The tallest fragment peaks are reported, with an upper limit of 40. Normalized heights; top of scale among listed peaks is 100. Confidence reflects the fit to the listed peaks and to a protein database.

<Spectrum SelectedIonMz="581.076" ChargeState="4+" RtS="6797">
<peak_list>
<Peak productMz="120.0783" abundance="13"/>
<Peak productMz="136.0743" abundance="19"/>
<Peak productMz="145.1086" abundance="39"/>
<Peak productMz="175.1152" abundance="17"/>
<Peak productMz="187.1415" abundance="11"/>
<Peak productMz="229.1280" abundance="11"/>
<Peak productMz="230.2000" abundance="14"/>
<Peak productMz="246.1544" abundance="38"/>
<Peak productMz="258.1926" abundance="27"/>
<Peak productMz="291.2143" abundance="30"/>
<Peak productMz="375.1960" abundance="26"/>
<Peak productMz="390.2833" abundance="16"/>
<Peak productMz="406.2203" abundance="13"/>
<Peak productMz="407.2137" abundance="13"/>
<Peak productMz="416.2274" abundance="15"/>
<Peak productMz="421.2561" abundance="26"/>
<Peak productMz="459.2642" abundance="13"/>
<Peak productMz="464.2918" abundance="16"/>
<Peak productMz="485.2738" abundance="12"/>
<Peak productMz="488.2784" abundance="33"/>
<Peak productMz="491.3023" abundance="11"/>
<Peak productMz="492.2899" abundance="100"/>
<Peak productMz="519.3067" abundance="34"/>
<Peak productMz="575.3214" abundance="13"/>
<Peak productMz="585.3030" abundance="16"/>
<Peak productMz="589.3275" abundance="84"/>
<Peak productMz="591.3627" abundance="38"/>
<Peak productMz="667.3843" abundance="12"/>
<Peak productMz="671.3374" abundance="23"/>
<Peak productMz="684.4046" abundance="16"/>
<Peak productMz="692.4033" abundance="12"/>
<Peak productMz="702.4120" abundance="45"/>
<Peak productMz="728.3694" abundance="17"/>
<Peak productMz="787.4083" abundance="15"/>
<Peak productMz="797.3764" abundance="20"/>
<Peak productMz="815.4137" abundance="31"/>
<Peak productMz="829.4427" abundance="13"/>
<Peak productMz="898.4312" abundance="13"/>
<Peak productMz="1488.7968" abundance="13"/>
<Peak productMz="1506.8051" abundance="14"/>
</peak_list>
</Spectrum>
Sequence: [+144.1021]-LYAVTPDK[+144.1021]ADGSILTLEAR
Match probability: 0.99
Mods: an iTRAQ 4-plex tag on the N-terminus and an iTRAQ 4-plex tag on K8
Calculated mass: 2320.2882 Da
Matched intensity: 64%
Cleavages seen: 11 of 18
Species: Acidithiobacillus ferrooxidans
Precursor neutral mass: 2320.275 Da
Residues whose order the peaks leave open: P6-S12, A18-R19
Ion assignments:
136.07  Y immonium
145.11  intact tag
229.13  y2-NH3
230.20  a1
246.15  y2
258.19  b1
375.20  y3
421.26  b2
459.26  int. DK[+144.1021]A
464.29  a3
488.28  y4
492.29  b3
589.33  y5
591.36  b4
684.40  y6-H2O
692.40  b5
702.41  y6
728.37  int. PDK[+144.1021]ADG
1488.80  b12-H2O
1506.81  b12

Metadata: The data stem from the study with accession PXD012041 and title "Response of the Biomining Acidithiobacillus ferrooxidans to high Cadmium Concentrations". The sample derives from Acidithiobacillus ferrooxidans ATCC 53993. Cells washed, sonicated; proteins precipitated, reduced (TCEP), alkylated (MMTS), trypsin-digested, iTRAQ 4-plex labelled (114 control, 115 adapted 100 mM CdSO4, 116 75 mM CdSO4 shock), pooled; nanoLC C18 250 min gradient, TripleTOF 5600 IDA. Proteins were proteolysed with trypsin. Mass spectrometer used: TripleTOF 5600.